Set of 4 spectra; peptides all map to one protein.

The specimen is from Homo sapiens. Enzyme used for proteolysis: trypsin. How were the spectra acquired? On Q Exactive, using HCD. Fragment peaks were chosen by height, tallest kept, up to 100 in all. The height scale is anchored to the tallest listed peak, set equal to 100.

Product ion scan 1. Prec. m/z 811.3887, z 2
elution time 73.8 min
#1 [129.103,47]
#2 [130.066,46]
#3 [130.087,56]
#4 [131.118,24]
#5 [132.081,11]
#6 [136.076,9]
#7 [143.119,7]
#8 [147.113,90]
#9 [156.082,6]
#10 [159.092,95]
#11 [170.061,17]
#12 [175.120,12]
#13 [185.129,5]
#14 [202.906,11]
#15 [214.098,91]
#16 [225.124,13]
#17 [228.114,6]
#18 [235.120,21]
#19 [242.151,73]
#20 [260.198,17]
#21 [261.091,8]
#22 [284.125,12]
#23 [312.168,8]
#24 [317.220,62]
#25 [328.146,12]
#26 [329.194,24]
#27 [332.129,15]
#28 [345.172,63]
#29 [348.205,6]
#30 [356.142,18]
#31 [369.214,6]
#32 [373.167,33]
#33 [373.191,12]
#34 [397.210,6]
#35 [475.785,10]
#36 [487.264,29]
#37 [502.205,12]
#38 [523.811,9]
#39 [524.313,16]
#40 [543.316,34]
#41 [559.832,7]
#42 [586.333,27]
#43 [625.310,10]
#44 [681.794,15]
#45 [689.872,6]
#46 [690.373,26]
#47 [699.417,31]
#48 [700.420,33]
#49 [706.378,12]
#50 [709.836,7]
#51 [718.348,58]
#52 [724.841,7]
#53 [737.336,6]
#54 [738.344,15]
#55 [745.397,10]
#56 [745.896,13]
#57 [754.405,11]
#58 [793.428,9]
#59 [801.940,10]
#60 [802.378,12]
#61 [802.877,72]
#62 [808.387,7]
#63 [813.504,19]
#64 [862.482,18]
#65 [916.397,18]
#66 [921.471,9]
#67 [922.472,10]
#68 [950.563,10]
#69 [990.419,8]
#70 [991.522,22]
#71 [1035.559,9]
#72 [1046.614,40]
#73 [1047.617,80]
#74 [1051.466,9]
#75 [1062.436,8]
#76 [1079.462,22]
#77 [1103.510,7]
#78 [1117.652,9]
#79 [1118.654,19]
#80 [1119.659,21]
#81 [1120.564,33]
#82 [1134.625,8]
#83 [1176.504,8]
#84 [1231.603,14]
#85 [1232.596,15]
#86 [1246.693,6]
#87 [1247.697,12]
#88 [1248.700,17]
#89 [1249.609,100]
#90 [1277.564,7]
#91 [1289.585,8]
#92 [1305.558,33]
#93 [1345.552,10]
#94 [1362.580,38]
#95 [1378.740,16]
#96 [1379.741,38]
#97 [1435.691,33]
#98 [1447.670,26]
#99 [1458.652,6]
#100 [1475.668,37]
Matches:
1) WWEEERYPEGIK - almost certain
Marked peaks: 129.103 y1-H2O | 130.087 y1-NH3 | 136.076 immonium Y | 147.113 y1 | 159.092 immonium W | 260.198 y2 | 284.125 internal PEG | 317.220 y3 | 345.172 a2 | 373.167 b2 | 397.210 internal PEGI | 487.264 y8-H2O++ | 502.205 b3 | 543.316 y5 | 625.310 y10++ | 681.794 b10++ | 706.378 y6 | 709.836 y11-NH3++ | 718.348 y11++ | 802.378 prec-H2O++ | 802.877 prec-NH3++ | 862.482 y7 | 916.397 b6 | 991.522 y8 | 1051.466 a7 | 1062.436 b7-NH3 | 1079.462 b7 | 1120.564 y9 | 1231.603 y10-H2O | 1232.596 y10-H2O isotope | 1249.609 y10 | 1277.564 a9 | 1305.558 b9 | 1345.552 b10-NH3 | 1362.580 b10 | 1435.691 y11 | 1447.670 a11 | 1475.668 b11

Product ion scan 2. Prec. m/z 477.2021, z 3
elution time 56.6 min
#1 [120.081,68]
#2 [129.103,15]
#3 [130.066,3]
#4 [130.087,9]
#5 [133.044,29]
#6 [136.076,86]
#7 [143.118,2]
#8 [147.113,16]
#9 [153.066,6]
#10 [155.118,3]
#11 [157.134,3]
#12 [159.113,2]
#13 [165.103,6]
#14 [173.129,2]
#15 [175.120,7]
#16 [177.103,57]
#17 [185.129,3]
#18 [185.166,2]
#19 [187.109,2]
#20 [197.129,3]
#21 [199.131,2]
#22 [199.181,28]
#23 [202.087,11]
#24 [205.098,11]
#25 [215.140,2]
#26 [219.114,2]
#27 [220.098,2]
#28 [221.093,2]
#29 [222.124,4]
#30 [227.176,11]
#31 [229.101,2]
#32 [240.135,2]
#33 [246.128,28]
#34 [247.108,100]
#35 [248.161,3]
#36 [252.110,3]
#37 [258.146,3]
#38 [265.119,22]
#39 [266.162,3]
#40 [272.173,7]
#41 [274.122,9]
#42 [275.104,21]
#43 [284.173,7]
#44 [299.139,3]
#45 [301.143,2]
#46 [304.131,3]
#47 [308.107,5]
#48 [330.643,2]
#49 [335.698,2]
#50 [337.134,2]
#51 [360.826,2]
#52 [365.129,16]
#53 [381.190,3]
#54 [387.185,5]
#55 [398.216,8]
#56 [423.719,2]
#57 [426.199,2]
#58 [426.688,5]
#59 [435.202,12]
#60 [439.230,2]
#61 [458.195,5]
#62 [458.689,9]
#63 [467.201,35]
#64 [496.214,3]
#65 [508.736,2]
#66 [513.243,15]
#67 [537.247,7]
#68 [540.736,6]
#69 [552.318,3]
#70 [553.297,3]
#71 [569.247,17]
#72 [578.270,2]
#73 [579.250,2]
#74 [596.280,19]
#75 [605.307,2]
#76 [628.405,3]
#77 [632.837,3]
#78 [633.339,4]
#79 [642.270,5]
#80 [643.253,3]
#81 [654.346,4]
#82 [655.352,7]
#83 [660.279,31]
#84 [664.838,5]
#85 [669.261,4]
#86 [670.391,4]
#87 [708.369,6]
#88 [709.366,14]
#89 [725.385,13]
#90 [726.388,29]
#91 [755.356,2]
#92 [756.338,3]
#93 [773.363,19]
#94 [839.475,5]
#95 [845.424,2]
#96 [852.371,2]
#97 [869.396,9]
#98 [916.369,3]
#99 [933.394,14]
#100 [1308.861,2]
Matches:
1) EYGFC[Carbamidomethyl]IM[Oxidation]DNHK - almost certain
Marked peaks: 120.081 immonium F | 129.103 y1-H2O | 130.087 y1-NH3 | 133.044 immonium C(cam) | 136.076 immonium Y | 147.113 y1 | 177.103 internal GF-CO | 205.098 internal GF | 221.093 internal YG | 246.128 internal C[Carbamidomethyl]I-CO | 252.110 internal NH | 265.119 a2 | 266.162 y2-H2O | 274.122 internal C[Carbamidomethyl]I | 275.104 b2-H2O | 284.173 y2 | 308.107 internal FC[Carbamidomethyl] | 330.643 y5++ | 360.826 y8+++ | 365.129 internal GFC[Carbamidomethyl] | 381.190 y3-NH3 | 387.185 y6++ | 398.216 y3 | 435.202 y7-CH4SO++ | 458.195 y7-H2O++ | 458.689 y7-NH3++ | 467.201 y7++ | 496.214 y4-NH3 | 508.736 y8-CH4SO++ | 513.243 y4 | 537.247 y9-CH4SO++ | 540.736 y8++ | 569.247 y9++ | 596.280 y5-CH4SO | 642.270 y5-H2O | 643.253 y5-NH3 | 660.279 y5 | 709.366 y6-CH4SO | 755.356 y6-H2O | 756.338 y6-NH3 | 773.363 y6 | 869.396 y7-CH4SO | 916.369 y7-NH3 | 933.394 y7

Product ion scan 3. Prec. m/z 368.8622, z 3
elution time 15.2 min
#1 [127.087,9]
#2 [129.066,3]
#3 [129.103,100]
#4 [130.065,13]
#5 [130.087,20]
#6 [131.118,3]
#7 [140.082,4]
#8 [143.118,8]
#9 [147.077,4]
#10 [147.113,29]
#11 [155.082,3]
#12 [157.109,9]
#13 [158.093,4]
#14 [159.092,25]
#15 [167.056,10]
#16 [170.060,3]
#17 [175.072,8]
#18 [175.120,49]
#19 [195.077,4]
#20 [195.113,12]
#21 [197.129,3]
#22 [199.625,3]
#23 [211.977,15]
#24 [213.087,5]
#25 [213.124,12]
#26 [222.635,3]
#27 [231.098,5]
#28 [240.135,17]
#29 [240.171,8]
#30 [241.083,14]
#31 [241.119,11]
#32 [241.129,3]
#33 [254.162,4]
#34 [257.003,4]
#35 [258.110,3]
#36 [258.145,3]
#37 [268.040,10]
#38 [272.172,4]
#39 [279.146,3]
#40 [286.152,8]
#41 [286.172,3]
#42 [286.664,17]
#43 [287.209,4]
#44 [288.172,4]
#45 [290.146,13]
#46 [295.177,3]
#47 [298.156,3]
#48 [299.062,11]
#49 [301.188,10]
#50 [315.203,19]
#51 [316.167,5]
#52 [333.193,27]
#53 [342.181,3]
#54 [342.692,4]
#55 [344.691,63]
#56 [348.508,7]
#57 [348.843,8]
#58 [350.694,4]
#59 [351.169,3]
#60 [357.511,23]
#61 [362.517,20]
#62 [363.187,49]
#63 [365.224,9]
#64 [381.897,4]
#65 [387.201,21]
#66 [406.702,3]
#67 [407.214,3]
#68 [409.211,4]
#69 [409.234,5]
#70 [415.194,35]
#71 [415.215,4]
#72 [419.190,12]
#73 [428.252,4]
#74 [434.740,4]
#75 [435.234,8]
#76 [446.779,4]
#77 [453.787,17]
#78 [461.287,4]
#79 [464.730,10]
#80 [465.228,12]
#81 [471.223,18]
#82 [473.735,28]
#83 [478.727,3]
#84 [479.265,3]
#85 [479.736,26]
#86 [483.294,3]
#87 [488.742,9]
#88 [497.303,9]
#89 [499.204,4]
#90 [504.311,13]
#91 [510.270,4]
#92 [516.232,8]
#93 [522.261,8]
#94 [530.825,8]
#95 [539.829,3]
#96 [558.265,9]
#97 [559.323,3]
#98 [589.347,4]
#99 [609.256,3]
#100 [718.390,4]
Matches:
1) KEEEQKWK - almost certain
Marked peaks: 129.103 y1-H2O | 130.087 y1-NH3 | 147.113 y1 | 159.092 immonium W | 222.635 y3-NH3++ | 240.135 b2-H2O | 241.119 b2-NH3 | 258.145 b2 | 286.664 y4-NH3++ | 295.177 y4++ | 316.167 y2-NH3 | 333.193 y2 | 350.694 y5-H2O++ | 363.187 prec-NH3+++ | 415.215 y6-H2O++ | 461.287 y3 | 471.223 b7-NH3++ | 479.736 b7++ | 488.742 y7++ | 499.204 b4-NH3 | 516.232 b4 | 589.347 y4 | 718.390 y5

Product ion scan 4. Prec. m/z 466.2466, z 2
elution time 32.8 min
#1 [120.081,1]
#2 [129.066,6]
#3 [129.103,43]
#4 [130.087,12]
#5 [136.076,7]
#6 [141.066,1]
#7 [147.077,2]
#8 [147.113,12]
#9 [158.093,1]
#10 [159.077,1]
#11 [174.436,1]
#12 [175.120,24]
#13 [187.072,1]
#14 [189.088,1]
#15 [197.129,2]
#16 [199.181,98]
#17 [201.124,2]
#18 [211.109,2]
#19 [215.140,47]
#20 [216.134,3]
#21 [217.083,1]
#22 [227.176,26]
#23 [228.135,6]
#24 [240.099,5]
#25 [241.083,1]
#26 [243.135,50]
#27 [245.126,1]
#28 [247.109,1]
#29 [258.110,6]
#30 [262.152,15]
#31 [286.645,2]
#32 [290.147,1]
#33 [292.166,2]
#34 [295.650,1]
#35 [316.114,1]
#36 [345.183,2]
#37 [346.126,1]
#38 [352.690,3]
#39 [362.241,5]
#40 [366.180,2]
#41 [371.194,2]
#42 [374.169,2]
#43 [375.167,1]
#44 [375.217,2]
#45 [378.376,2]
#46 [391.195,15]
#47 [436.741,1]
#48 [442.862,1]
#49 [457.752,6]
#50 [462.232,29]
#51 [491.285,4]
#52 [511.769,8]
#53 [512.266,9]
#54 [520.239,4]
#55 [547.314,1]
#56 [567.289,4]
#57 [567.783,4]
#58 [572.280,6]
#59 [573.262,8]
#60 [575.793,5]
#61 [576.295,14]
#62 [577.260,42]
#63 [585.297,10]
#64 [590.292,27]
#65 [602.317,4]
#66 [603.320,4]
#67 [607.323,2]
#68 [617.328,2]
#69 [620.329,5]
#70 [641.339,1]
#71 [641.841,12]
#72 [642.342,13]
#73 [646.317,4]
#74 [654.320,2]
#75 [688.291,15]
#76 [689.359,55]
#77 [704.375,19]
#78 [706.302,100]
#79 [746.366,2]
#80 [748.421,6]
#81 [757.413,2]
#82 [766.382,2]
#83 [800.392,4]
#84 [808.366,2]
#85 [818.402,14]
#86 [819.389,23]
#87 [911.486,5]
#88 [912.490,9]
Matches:
1) LEVQATDR - almost certain
Marked peaks: 158.093 y1-NH3 | 175.120 y1 | 215.140 a2 | 243.135 b2 | 286.645 y5-H2O++ | 290.147 y2 | 295.650 y5++ | 345.183 y6++ | 374.169 y3-NH3 | 391.195 y3 | 462.232 y4 | 572.280 y5-H2O | 573.262 y5-NH3 | 590.292 y5 | 642.342 b6 | 689.359 y6 | 800.392 y7-H2O | 818.402 y7

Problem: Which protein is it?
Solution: DNA topoisomerase 1 (TOP1, P11387).

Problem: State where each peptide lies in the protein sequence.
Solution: KEEEQKWK (197-204), WWEEERYPEGIK (205-216), EYGFCIMDNHK (337-347), LEVQATDR (701-708).

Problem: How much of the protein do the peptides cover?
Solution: 39 out of 765 residues (5%).